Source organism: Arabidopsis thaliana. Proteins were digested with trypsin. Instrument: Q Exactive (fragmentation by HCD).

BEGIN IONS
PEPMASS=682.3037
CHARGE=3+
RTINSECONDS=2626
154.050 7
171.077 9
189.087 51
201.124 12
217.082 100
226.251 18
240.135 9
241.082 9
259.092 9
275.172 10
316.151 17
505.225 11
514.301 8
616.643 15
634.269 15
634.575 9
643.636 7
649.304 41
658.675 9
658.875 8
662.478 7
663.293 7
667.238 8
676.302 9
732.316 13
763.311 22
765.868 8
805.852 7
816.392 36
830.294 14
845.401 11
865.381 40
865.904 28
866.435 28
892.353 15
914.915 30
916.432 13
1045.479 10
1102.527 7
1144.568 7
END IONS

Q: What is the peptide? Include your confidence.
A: {"SEVTEEKVEALS(+79.97)TDDNAK": "95%"}

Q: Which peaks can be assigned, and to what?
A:
| m/z | ion |
|---|---|
| 217.08 | b2 |
| 189.09 | a2 |
| 865.38 | y15++ |
| 816.39 | y15-H3PO4++ |
| 914.92 | y16++ |
| 316.15 | b3 |
| 830.29 | y7 |
| 916.43 | y9-H3PO4 |
| 732.32 | y7-H3PO4 |
| 201.12 | y2-NH3 |
| 845.40 | y8-H3PO4 |
| 1045.48 | y10-H3PO4 |
| 241.08 | EE-H2O internal |
| 259.09 | EE internal |
| 676.30 | precursor-H2O+++ |
| 765.87 | y14-H3PO4++ |
| 663.29 | y6 |
| 805.85 | y14-H2O++ |
| 1102.53 | b10 |

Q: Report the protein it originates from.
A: Uveal autoantigen with coiled-coil/ankyrin (DL3935W, A0A1P8B3W0), residues 159 to 176; it is shared, with other genes numbering 3.

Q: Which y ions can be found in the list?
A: y6, y7, y15 and y16.